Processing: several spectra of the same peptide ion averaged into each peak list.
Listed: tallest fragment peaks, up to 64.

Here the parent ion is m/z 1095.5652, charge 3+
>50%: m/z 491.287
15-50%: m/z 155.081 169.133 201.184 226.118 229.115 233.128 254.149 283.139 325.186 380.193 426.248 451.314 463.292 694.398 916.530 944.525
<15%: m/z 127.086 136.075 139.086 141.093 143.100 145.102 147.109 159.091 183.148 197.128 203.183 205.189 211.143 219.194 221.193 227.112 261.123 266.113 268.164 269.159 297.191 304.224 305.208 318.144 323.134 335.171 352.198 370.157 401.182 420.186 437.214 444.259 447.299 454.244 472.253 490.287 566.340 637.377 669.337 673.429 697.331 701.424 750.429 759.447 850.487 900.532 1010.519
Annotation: imm Y (136.08); imm W (159.09); internal PVG (254.15); internal PLG (268.16); internal GPQ (283.14); whole tag (305.21); internal GPY (318.14); internal PVGA (325.19); internal PGPQ (380.19); internal PGPQG (437.21); y(1) (451.31); internal PLGW (454.24); a(1) (463.29); internal PVGAF (472.25); b(1) (491.29); y(2) (566.34); y(3) (637.38); a(3) (673.43); y(4) (694.40); b(3) (701.42); y(6) (850.49); a(5) (916.53); b(5) (944.53); y(7) (1010.52)
Rank 1: (+304.21)-WPLGWPVGAFPGPQGPYYC(+57.02)GVGADK(+304.21) (confidence 0.90)
Mods: an iTRAQ 8-plex tag on the N-terminus, carbamidomethylation on C19 and an iTRAQ 8-plex tag on K25 | Elemental formula: C142[13C]14H222N36[15N]2O38S | Monoisotopic mass: 3283.6738 Da | Explained intensity: 53% | Protein: Glutamine synthetase, chloroplastic/mitochondrial (GLN2, Q43127) | Location: 199-223 | Order taken from the database: P2-L3, G4-W5, P6-Y18, G20-V21

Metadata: The sample was sourced from Arabidopsis thaliana. Fragmentation type: HCD.